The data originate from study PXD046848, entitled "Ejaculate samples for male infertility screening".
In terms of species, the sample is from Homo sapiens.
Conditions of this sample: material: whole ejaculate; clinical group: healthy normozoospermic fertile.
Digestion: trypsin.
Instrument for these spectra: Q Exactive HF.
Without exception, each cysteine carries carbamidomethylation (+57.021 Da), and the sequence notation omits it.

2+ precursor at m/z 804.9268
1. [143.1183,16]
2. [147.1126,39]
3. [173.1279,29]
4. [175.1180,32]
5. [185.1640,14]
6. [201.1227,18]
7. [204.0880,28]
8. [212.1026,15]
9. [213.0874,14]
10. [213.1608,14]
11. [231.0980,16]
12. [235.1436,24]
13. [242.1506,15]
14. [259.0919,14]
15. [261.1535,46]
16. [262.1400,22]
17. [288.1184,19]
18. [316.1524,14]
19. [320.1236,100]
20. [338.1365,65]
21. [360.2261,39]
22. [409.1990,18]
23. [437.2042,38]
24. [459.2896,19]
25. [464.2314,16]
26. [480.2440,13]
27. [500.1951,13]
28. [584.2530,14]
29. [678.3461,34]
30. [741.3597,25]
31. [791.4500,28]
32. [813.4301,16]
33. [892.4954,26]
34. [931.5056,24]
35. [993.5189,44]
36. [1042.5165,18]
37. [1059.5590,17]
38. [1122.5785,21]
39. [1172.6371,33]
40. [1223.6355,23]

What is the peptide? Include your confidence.
SSYVLQTEELVVNK
Match probability: 99%

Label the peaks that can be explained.
b3-H2O 320.1236; b3 338.1365; y2 261.1535; y1 147.1126; y3 360.2261; b4 437.2042; b6 678.3461; y10 1172.6371; y8 931.5056; y4 459.2896; y9 1059.5590; internal TE 231.0980; y7-NH3 813.4301; internal LQ 242.1506; internal EE 259.0919; internal VL-CO 185.1640; internal VL 213.1608; internal TE-H2O 213.0874

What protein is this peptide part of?
Semenogelin-2 (SEMG2, Q02383), residues 192 to 205.

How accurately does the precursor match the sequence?
The theoretical value, m/z 804.9276, yields a relative error of -1.0 ppm.

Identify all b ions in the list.
b3, b4 and b6.

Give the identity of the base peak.
The ion at m/z 320.1236 is b3-H2O, corresponding to the first 3 residues (SSY), charge 1+ after loss of water.